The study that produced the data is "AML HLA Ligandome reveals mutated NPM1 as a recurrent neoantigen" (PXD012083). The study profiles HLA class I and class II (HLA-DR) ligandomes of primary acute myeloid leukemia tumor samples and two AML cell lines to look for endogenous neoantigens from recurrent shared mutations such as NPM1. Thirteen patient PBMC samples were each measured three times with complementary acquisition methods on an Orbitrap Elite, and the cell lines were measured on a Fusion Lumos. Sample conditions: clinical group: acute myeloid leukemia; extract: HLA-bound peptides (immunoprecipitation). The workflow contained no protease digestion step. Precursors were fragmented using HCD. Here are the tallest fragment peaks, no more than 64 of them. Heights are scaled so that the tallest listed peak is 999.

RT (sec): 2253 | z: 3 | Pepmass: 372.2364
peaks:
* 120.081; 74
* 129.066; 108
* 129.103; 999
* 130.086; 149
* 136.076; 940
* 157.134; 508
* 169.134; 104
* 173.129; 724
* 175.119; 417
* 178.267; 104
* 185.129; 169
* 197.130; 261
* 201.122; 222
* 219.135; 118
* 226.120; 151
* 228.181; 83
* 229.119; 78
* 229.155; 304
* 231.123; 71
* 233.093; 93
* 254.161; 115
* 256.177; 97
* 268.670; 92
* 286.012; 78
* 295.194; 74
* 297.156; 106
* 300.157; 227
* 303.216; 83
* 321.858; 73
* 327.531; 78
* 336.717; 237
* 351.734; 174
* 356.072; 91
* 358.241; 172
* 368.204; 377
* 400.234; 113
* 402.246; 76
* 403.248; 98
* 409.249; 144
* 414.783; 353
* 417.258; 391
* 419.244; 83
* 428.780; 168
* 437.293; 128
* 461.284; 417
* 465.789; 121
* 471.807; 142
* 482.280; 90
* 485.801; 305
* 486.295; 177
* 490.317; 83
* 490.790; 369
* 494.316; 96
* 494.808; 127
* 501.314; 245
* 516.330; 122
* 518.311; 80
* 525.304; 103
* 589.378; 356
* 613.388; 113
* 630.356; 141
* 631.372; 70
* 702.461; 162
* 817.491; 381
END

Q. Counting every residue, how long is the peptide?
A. Peptide length = 10 residues.

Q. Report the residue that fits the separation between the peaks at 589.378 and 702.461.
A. The residue matching the gap of 113.083 is leucine or isoleucine (L/I), residue mass 113.084.

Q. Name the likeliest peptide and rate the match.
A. IAIDIKSAKR
Reliability: very strong, 99%

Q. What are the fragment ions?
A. [(157.134, "a2"), (175.119, "y1"), (185.129, "b2"), (295.194, "y5++"), (300.157, "internal AID"), (303.216, "y2"), (351.734, "y6++"), (409.249, "y7++"), (461.284, "y4"), (465.789, "y8++"), (501.314, "y9++"), (589.378, "y5"), (702.461, "y6"), (817.491, "y7")]